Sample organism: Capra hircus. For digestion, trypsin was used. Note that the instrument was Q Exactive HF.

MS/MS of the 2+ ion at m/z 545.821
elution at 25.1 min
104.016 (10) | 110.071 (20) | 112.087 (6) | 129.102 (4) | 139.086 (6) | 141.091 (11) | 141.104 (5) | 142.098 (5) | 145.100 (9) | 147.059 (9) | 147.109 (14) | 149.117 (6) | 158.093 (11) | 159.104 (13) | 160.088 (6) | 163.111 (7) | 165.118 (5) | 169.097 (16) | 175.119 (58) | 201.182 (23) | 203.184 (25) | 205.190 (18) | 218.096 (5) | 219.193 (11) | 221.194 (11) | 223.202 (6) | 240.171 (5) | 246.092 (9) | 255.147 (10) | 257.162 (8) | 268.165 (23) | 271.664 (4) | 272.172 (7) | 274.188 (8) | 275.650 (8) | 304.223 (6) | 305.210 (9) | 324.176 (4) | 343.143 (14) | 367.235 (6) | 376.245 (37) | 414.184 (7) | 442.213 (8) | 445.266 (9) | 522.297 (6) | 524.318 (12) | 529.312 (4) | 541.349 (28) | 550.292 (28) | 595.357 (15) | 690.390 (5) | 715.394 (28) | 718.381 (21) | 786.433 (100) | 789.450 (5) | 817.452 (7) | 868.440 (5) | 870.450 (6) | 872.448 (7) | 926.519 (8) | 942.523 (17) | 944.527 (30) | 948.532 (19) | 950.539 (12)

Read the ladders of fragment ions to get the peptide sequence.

The precursor, m/z 545.821 with charge state 2+, has neutral mass 1089.627 Da.

Beginning at water plus a proton (19.018), read the y ions from the C-terminus:
y1 175.119: +156.101 = R
y2 274.188: +99.069 = V
y(n) 541.349: +267.161 = residues left unassigned
y(n) 715.394: +174.045 = possibly S + S
Taking the last y ion from MH+ leaves 375.24 = A with the terminal +304.21

Reading from the N-terminal end, the b series starts at a proton (1.007):
b1 376.245: +375.238 = A with the terminal +304.21
b(n) 550.292: +174.047 = possibly S + S
b(n) 718.381: +168.089 = possibly A + P (order not shown)
b(n) 817.452: +99.071 = V
From the last b ion up to MH+ less water: 255.17 = possibly R + V (order not shown)

These steps get as far as [+304.2054]-A[gap 174.047][gap 168.089]VVR, leaving the gaps open.

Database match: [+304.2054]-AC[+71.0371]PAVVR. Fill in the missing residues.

174.047 = C[+71.0371] (calculated 174.046)
168.089 = PA (calculated 168.090)
Its calculated mass is 1089.627 Da, and the precursor gives 1089.627.

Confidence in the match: 90%
Identified fragments: 112.087 imm R-17, 158.093 y1-17, 175.119 y1, 257.162 y2-17, 268.165 int. PAV, 274.188 y2, 305.210 intact tag, 343.143 int. C[+71.0371]PA, 367.235 int. PAVV, 376.245 b1, 442.213 int. C[+71.0371]PAV, 522.297 a2, 524.318 y5-17, 541.349 y5, 550.292 b2, 690.390 a4, 715.394 y6, 718.381 b4, 817.452 b5